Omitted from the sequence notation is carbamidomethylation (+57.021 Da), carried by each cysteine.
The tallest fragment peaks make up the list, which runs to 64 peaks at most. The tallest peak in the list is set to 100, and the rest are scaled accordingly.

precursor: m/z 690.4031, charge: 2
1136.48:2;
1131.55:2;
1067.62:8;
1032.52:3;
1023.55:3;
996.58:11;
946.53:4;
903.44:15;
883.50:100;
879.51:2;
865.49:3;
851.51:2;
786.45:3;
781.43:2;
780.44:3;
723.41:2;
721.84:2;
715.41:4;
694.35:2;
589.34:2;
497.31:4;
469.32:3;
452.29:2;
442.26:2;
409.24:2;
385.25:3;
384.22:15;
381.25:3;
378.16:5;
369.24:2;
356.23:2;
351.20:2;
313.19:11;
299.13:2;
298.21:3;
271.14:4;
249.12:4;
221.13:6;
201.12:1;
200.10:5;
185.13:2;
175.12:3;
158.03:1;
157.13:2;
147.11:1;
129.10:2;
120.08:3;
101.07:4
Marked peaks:
immonium Q 101.07
a2 157.13
y1 175.12
b2 185.13
int(AQ) 200.10
int(AQA) 271.14
b3 313.19
a4 356.23
b4 384.22
y3 385.25
y9^2+ 442.26
b5 497.31
y12-18^2+ 589.34
y7 715.41
y8 786.45
y9-18 865.49
y9 883.50
y10 996.58
y11 1067.62
What it could be:
#1 LAQALPAGSSVPLR: 0.99
Mods: none
Matched intensity: 69%
Backbone bonds with an ion: 8 of 13
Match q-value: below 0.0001
From protein: Uncharacterized protein (TGME49_249690, A0A125YS66)
Species: Toxoplasma gondii
Order not shown by the fragments: L1-A2, G8-V11, P12-L13

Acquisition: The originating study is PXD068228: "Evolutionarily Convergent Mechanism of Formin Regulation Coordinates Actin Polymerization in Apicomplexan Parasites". The sample was taken from Toxoplasma gondii ME49. The protein sample was treated with trypsin for digestion. Instrument: Orbitrap Eclipse.